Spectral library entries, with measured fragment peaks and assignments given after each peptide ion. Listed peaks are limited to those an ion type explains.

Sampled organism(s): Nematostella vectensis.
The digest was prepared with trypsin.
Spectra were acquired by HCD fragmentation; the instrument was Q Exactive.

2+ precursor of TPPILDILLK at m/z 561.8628
[84.0813,7] K-NH3 immonium,
[86.0970,100] L/I immonium,
[129.1023,15] y1-H2O+,
[130.0863,4] y1-NH3+,
[147.1129,10] y1+,
[171.1129,49] a2+,
[181.0969,3] b2-H2O+,
[183.1492,7] int. PI-CO,
[199.1078,16] b2+,
[201.1238,11] int. LD-CO,
[211.1440,4] int. PI,
[229.1177,5] int. LD,
[260.1956,3] y2+,
[342.2033,3] int. ILD,
[373.2803,3] y3+,
[439.2545,8] int. PILD,
[462.8093,7] y8++,
[486.3653,2] y4+,
[511.3354,20] y9++,
[536.3073,3] int. PPILD,
[552.3407,5] int. PILDI,
[665.4188,4] int. PILDIL,
[714.4733,4] y6+,
[924.6144,20] y8+
Probability correct: 0.99

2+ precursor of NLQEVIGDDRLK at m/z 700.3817
[101.0712,50] Q immonium,
[102.0553,26] E immonium,
[129.1022,72] y1-H2O+,
[147.1127,29] y1+,
[200.1394,100] a2+,
[228.1343,53] b2+,
[339.1663,23] b3-NH3+,
[356.1929,50] b3+,
[357.1779,26] int. QEV,
[485.2357,40] b4+,
[531.3250,51] y4+,
[578.3069,35] y10-NH3++,
[584.3013,23] b5+,
[703.3762,77] y6+,
[816.4586,88] y7+,
[915.5305,55] y8+,
[1044.5669,55] y9+,
[1172.6239,25] y10+
Probability correct: 0.99

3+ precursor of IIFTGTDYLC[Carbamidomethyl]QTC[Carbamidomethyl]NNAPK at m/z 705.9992
[147.1128,14] y1+,
[199.1804,100] a2+,
[217.0816,11] int. TD,
[221.1278,10] int. FT-CO,
[226.1550,14] y2-H2O+,
[227.1753,54] b2+,
[233.1648,66] int. IF-CO,
[244.1656,65] y2+,
[249.1235,13] int. FT,
[261.1595,25] int. IF,
[289.0969,11] int. C[Carbamidomethyl]Q,
[315.2027,14] y3+,
[429.2491,10] y4+,
[457.7102,8] y8-H2O++,
[538.2198,13] y9-NH3++,
[543.2879,13] y5+,
[703.3182,32] y6+,
[748.3884,17] b7+,
[804.3668,54] y7+,
[893.4399,12] b8-H2O+,
[911.4524,15] b8+,
[915.3991,18] y8-NH3+,
[932.4230,29] y8+,
[1075.4294,15] y9-NH3+,
[1092.4552,42] y9+,
[1205.5404,11] y10+
Probability correct: 0.99

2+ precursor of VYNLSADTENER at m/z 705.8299
[102.0551,8] E immonium,
[136.0757,100] Y immonium,
[175.1194,16] y1+,
[200.1390,33] int. NL-CO,
[228.1335,15] int. NL,
[235.1440,71] a2+,
[244.0924,5] int. EN,
[263.1387,40] b2+,
[278.1134,28] int. YN,
[377.1819,59] b3+,
[418.2039,10] y3+,
[547.2437,5] y4+,
[648.2929,38] y5+,
[763.3237,24] y6+,
[834.3585,43] y7+,
[903.3779,7] y8-H2O+,
[921.3898,94] y8+,
[1034.4735,26] y9+,
[1131.4849,7] y10-NH3+,
[1148.5173,33] y10+
Probability correct: 0.99